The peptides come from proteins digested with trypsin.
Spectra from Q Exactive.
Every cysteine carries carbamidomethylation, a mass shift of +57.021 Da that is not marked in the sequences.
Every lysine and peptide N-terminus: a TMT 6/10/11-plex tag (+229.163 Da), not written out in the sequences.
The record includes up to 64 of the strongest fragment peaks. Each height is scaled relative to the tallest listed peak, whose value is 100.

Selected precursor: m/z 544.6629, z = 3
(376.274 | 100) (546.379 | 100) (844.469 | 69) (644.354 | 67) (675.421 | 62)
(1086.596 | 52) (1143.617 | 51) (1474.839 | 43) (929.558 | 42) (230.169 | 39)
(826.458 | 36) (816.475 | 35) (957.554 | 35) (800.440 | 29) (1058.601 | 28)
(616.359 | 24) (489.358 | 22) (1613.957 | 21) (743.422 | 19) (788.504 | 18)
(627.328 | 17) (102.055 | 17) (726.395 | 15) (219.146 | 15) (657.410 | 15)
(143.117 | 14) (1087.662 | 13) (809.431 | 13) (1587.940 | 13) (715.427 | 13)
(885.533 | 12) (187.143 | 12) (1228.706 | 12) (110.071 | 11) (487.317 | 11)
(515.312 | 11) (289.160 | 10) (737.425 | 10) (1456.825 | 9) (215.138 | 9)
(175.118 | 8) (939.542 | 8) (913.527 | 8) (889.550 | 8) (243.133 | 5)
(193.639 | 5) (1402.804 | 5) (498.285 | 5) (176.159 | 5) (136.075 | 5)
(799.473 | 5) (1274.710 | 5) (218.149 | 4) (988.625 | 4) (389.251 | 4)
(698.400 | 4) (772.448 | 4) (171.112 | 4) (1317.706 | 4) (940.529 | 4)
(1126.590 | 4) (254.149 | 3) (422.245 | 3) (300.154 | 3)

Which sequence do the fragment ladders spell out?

In neutral form, the 3+ precursor at m/z 544.6629 has a mass of 1630.967 Da.

y series, C-terminal end first, starting from the mass of water plus a proton (19.018):
y1 376.274: +357.256 = K(+229.16)
y2 489.358: +113.084 = L/I
y3 546.379: +57.021 = G
y4 675.421: +129.042 = E
y5 788.504: +113.083 = L/I
y6 889.550: +101.046 = T
y7 988.625: +99.075 = V
From the last y ion up to MH+: 643.35 = an unread stretch

Take a proton (1.007) as the start and read the b series from the N-terminus:
b2 515.312: +514.305 = a gap that could be E + R, or V + W, after taking off the terminal +229.16
b3 644.354: +129.042 = E
b4 743.422: +99.068 = V
b5 844.469: +101.047 = T
b6 957.554: +113.085 = L/I
b7 1086.596: +129.042 = E
b8 1143.617: +57.021 = G
Remaining mass between the last b ion and MH+ - H2O: 470.35 = a gap that could be K(+229.16) + L/I

These singly charged ions give only part of the sequence: [514.305]EVTLEGLK. Leu and Ile weigh the same, so both are written L.

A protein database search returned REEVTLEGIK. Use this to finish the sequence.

The gap of 514.305 is [TMT6plex]-RE, calculated 514.307.
Its calculated mass is 1630.966 Da, and the precursor gives 1630.967.

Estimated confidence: 0.99
Annotation:
immonium E 102.055
internal-GI-CO 143.117
internal-GI 171.112
internal-TL-CO 187.143
b1 2+ 193.639
internal-TL 215.138
intact tag 230.169
internal-LE 243.133
internal-LEG 300.154
y1 376.274
a2 487.317
y2 489.358
b2-NH3 498.285
b2 515.312
y3 546.379
a3 616.359
b3-NH3 627.328
b3 644.354
y4-H2O 657.410
y4 675.421
a4 715.427
b4-NH3 726.395
b4 743.422
y5 788.504
a5 816.475
b5-H2O 826.458
b5 844.469
y6 889.550
a6 929.558
b6-H2O 939.542
b6-NH3 940.529
b6 957.554
y7 988.625
a7 1058.601
b7 1086.596
b8-NH3 1126.590
b8 1143.617